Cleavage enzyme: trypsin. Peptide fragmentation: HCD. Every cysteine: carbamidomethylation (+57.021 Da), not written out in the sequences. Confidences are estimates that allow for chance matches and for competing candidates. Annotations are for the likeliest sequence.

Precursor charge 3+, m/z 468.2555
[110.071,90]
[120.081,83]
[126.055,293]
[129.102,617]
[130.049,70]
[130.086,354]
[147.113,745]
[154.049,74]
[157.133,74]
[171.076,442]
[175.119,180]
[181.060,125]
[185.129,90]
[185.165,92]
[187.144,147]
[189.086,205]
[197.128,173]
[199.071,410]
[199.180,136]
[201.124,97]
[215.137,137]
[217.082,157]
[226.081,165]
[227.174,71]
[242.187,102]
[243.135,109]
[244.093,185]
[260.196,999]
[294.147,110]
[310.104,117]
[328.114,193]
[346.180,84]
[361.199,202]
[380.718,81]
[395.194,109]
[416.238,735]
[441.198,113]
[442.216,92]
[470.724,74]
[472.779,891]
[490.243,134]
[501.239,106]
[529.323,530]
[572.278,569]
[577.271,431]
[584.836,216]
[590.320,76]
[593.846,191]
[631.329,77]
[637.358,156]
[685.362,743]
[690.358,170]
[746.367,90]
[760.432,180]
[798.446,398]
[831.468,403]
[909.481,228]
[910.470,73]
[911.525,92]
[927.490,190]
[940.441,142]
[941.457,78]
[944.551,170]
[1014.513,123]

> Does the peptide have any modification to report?
No reportable modification.

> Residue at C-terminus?
The residue is lysine (K).

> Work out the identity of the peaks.
147.113 is y1 +K; 260.196 is y2 +L; 760.432 is y6; 380.718 is y6^2; 831.468 is y7 +A; 416.238 is y7^2; 944.551 is y8 +L; 472.779 is y8^2; 529.323 is y9^2 +L; 593.846 is y10^2 +E; 637.358 is y11^2 +S; 217.082 is b2 +ES; 129.102 is y1-H2O; 130.086 is y1-NH3; 242.187 is y2-H2O; 584.836 is y10-H2O^2; 199.071 is b2-H2O; 328.114 is b3-H2O; 441.198 is b4-H2O; 189.086 is a2; 157.133 is internal LA-CO; 185.129 is internal LA; 199.180 is internal LL-CO; 215.137 is internal EL-CO; 227.174 is internal LL; 243.135 is internal EL; 244.093 is internal QD; 501.239 is internal TRQD

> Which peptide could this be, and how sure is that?
ESELLATRQDLK, secure, 99%

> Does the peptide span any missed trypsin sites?
Number missed: 1, directly after R8.

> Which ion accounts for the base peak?
Identity of m/z 260.196: y2 - the last 2 residues (LK), charge 1+.